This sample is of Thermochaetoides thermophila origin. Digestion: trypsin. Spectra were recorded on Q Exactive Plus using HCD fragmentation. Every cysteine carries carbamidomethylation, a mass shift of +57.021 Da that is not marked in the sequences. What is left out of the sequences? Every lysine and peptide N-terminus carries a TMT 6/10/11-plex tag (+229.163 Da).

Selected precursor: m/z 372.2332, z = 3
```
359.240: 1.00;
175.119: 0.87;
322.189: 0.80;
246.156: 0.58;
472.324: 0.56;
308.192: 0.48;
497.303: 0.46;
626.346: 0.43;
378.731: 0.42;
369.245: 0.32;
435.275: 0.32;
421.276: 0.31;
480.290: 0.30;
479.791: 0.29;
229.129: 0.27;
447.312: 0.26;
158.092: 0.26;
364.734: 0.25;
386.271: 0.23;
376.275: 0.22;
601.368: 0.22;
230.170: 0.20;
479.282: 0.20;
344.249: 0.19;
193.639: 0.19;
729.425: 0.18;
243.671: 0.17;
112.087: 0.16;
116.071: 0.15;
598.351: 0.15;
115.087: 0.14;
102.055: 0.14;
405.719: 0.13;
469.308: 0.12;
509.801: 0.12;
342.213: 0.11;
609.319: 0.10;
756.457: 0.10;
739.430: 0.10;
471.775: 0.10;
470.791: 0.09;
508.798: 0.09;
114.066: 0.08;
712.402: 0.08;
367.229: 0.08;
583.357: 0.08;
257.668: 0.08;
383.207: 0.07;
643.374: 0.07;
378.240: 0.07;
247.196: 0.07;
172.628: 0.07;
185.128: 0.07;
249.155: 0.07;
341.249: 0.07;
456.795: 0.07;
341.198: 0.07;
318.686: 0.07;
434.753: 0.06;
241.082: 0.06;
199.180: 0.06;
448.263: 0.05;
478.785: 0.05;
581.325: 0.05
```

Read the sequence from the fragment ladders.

Precursor at m/z 372.2332 and 3+, hence neutral mass 1113.678 Da.

y series, reading in from the C-terminus, initial value water plus a proton (19.018):
y1 175.119: +156.101 = R
y2 246.156: +71.037 = A
y3 359.240: +113.084 = L/I
y4 472.324: +113.084 = L/I
y5 601.368: +129.044 = E
y6 729.425: +128.057 = Q
Step from the last y ion to MH+: 385.26 = R with the terminal +229.16

With a proton (1.007) as the starting point, the b ladder from the N-terminus reads:
b1 386.271: +385.264 = R with the terminal +229.16
b3 643.374: +257.103 = perhaps A + W, or C(+57.02) + P, or E + Q (order unknown)
b4 756.457: +113.083 = L/I
Step from the final b ion to the whole peptide (MH+ - H2O): 340.22 = a stretch of undetermined residues

The peptide assignment is RQELLAR, for which the calculated mass is 1113.682 Da. The masses do not tell L from I, so that choice is not read from the ladders.

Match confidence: confident
Peak assignments: [(359.240, "y3"), (175.119, "y1"), (322.189, "b3++"), (246.156, "y2"), (472.324, "y4"), (497.303, "b2-NH3"), (626.346, "b3-NH3"), (378.731, "b4++"), (435.275, "b5++"), (229.129, "y2-NH3"), (158.092, "y1-NH3"), (386.271, "b1"), (601.368, "y5"), (230.170, "whole tag"), (193.639, "b1++"), (729.425, "y6"), (112.087, "immonium R-NH3"), (102.055, "immonium E"), (342.213, "y3-NH3"), (756.457, "b4"), (739.430, "b4-NH3"), (470.791, "b6++"), (712.402, "y6-NH3"), (583.357, "y5-H2O"), (257.668, "b2++"), (643.374, "b3"), (185.128, "internal LA"), (249.155, "b2-NH3++")]